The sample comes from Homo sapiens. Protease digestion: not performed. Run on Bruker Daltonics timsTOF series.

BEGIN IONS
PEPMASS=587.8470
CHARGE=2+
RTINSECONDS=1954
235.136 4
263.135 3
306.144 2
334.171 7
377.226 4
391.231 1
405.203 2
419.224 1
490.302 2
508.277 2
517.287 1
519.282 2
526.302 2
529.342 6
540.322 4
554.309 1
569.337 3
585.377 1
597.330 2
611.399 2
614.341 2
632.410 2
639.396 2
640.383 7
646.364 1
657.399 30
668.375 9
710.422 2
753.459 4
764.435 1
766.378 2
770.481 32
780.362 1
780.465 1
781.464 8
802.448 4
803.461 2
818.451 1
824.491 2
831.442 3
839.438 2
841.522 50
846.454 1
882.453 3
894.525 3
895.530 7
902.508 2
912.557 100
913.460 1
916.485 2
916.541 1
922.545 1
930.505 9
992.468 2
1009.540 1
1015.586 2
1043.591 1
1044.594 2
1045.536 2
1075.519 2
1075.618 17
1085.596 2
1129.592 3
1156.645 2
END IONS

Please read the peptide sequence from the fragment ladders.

Neutral mass 1173.679 Da (precursor m/z 587.8470, 2+).

The y series goes from the C-terminus, and its starting value is water plus a proton (19.018):
y? 529.342: +510.324 = unidentified residues
y? 657.399: +128.057 = Q
y? 770.481: +113.082 = L/I
y? 841.522: +71.041 = A
y? 912.557: +71.035 = A
y? 1075.618: +163.061 = Y
Subtract the last y ion from the whole peptide (MH+): 99.07 = V

We read the b series from the N-terminus, starting from a proton (1.007):
b2 263.135: +262.128 = perhaps V + Y (order unknown)
b3 334.171: +71.036 = A
b4 405.203: +71.032 = A
b? 802.448: +397.245 = unidentified residues
b? 930.505: +128.057 = Q
b? 1043.591: +113.086 = L/I
Last b ion to MH+ minus water: 113.09 = L/I

Across the two ladders, b 802.448 to the complement of y 529.342: 156.10 = R

VYAALQRQLL matches; calculated mass 1173.687 Da. The mass differences alone cannot distinguish L from I.

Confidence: almost certain
Interpreted peaks: 263.135 [b2+], 306.144 [internal YAA], 334.171 [b3+], 377.226 [y6-NH3++], 405.203 [b4+], 419.224 [internal YAAL], 526.302 [internal LQRQ], 529.342 [y4+], 640.383 [y5-NH3+], 657.399 [y5+], 753.459 [y6-NH3+], 770.481 [y6+], 802.448 [b7+], 803.461 [b7+ 13C], 824.491 [y7-NH3+], 841.522 [y7+], 895.530 [y8-NH3+], 902.508 [a8+], 912.557 [y8+], 930.505 [b8+], 1015.586 [a9+], 1043.591 [b9+], 1075.618 [y9+]
Looks chimeric with: KYVKIFDNF [z=2] - 391.231 [b3+], 632.410 [b5+], 882.453 [y7+], 1045.536 [y8+]